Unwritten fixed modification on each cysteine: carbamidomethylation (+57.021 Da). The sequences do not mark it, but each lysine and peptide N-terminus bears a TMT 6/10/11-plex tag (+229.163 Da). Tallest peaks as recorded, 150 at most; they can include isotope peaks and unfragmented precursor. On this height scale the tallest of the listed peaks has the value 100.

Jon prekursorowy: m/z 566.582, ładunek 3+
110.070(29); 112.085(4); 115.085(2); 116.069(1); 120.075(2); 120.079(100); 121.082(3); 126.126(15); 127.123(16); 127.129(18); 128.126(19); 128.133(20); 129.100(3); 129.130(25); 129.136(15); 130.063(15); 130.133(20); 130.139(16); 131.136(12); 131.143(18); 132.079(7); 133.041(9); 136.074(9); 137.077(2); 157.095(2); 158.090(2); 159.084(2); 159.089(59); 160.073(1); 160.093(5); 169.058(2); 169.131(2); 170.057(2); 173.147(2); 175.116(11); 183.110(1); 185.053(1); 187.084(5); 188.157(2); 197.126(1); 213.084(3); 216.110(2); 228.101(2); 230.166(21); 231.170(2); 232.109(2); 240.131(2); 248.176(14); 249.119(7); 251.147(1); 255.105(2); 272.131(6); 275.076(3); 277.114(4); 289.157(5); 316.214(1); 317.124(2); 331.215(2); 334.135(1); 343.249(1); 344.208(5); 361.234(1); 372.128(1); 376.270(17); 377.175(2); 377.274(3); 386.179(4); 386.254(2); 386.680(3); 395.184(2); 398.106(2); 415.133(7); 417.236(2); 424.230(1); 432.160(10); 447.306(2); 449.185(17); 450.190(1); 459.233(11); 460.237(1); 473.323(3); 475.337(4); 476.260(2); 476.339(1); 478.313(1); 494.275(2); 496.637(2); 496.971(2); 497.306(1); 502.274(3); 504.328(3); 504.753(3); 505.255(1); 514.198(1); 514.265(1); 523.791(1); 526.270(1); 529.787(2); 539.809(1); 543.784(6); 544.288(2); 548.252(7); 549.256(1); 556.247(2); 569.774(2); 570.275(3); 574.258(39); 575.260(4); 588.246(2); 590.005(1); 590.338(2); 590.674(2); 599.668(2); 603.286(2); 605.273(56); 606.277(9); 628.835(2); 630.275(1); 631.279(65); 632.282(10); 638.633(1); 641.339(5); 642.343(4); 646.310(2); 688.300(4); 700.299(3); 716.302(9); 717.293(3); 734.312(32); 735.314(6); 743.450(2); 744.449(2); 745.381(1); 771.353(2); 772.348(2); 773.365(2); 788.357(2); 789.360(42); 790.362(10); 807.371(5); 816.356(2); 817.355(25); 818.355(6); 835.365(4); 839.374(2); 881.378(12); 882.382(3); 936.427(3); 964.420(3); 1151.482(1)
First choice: NDDGWFEGVCNR
Certainty: 0.99
Runners-up: -
Modifications: only the fixed ones
Share of listed intensity explained: 76%
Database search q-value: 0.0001
Annotated peaks: [(112.085, "immonium R-NH3"), (120.079, "immonium F"), (121.082, "immonium F isotope"), (126.126, "reporter ion"), (127.123, "reporter ion"), (127.129, "reporter ion"), (128.126, "reporter ion"), (128.133, "reporter ion"), (129.100, "internal GV-CO"), (129.130, "reporter ion"), (129.136, "reporter ion"), (130.133, "reporter ion"), (130.139, "reporter ion"), (131.136, "reporter ion"), (131.143, "reporter ion"), (133.041, "immonium C(cam)"), (157.095, "internal GV"), (158.090, "y1-NH3"), (159.089, "immonium W"), (160.093, "immonium W isotope"), (175.116, "y1"), (230.166, "tag ion"), (231.170, "tag ion isotope"), (249.119, "internal FE-CO"), (272.131, "y2-NH3"), (275.076, "internal CN"), (277.114, "internal FE"), (289.157, "y2"), (316.214, "a1"), (317.124, "internal GVC"), (334.135, "internal FEG"), (344.208, "b1"), (432.160, "y3-NH3"), (449.185, "y3"), (450.190, "y3 isotope"), (459.233, "b2"), (460.237, "b2 isotope"), (548.252, "y4"), (549.256, "y4 isotope"), (556.247, "b3-H2O"), (574.258, "b3"), (575.260, "b3 isotope"), (588.246, "y5-NH3"), (603.286, "a4"), (605.273, "y5"), (606.277, "y5 isotope"), (631.279, "b4"), (632.282, "b4 isotope"), (716.302, "y6-H2O"), (717.293, "y6-NH3"), (734.312, "y6"), (735.314, "y6 isotope"), (789.360, "a5"), (790.362, "a5 isotope"), (817.355, "b5"), (818.355, "b5 isotope"), (881.378, "y7"), (882.382, "y7 isotope"), (936.427, "a6"), (964.420, "b6")]

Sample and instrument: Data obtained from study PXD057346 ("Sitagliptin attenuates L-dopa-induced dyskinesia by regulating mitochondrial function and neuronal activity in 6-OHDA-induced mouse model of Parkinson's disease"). Sample: Mus musculus. The sample: run type: fraction series; material: striatum; mixed conditions: vehicle + L-dopa and sitagliptin + L-dopa; fraction: fraction 01. enzyme=trypsin. Acquired on Orbitrap Exploris 240 with HCD.